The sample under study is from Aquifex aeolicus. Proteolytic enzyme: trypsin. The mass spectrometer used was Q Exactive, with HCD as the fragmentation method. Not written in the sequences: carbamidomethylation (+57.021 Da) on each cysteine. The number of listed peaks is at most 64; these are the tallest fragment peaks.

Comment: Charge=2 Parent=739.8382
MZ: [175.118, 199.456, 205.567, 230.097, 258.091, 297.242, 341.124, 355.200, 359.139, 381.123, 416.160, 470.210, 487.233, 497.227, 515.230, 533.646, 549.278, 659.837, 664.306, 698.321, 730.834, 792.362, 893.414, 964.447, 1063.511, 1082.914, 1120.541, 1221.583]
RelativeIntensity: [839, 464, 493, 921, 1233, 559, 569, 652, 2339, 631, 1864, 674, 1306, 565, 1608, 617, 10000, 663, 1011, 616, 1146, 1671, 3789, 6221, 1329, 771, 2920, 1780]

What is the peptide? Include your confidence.
CPTGVATQDPNYR
Match probability: 99%

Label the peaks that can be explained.
y4 549.28; y8 964.45; y7 893.41; y10 1120.54; b3 359.14; b4 416.16; y11 1221.58; y6 792.36; b5 515.23; y9 1063.51; a5 487.23; b2 258.09; precursor-H2O(2+) 730.83; y5 664.31; a2 230.10; y1 175.12; internal PTGV 355.20; b3-H2O 341.12

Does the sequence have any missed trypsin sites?
Zero.